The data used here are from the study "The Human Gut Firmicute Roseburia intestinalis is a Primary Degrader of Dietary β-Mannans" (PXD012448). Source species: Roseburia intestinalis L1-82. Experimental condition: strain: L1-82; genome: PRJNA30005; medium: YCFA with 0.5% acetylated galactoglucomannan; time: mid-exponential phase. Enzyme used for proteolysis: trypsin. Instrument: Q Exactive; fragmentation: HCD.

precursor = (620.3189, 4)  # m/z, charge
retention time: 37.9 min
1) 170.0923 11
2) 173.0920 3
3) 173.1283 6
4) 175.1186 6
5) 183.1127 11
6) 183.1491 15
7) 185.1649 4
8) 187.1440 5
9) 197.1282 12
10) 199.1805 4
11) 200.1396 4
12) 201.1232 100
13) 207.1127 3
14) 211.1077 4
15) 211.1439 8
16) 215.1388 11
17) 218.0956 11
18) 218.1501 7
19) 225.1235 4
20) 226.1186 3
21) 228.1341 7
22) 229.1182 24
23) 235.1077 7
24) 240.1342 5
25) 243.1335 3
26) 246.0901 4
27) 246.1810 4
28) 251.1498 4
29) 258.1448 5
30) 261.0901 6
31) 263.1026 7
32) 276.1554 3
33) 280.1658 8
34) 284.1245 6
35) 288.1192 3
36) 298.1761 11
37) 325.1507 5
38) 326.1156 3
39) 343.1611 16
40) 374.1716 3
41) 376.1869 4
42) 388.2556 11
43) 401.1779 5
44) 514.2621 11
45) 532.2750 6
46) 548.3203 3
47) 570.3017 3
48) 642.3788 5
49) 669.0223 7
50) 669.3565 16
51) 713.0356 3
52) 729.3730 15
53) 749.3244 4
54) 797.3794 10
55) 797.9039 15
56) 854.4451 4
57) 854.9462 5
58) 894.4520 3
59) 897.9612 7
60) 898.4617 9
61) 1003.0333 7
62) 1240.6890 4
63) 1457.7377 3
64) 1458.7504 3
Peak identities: {"183.15": "internal PL-CO", "200.14": "y_2-H2O", "201.12": "a_2", "211.11": "b_2-H2O", "211.14": "internal PL", "218.10": "internal NM-CO", "218.15": "y_2", "228.13": "internal LN", "229.12": "b_2", "246.09": "internal NM", "251.15": "internal IH", "280.17": "internal PLS-H2O", "298.18": "internal PLS", "325.15": "b_3-H2O", "343.16": "b_3", "388.26": "y_4", "532.28": "y_14+++", "548.32": "internal PLSIH", "669.02": "y_18+++", "669.36": "y_18+++ isotope", "729.37": "y_13++", "797.90": "y_14++", "854.45": "y_15++", "854.95": "y_15++ isotope", "897.96": "y_16++", "898.46": "y_16++ isotope", "1003.03": "y_18++", "1240.69": "y_11", "1457.74": "y_13", "1458.75": "y_13 isotope"}
Interpretation: DLNMPLSIHGC(cam)PIIREEDGLAK
Match probability: 0.90
Mods: carbamidomethylation on C11
Precursor error: +2.3 ppm
Cleavages seen: 10 of 21
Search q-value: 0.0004
From protein: Pantothenate synthetase (panC, C7GCJ0)
Order not shown by the fragments: D1-L2, P5-L6, G10-C11, P12-D18, G19-L20, A21-K22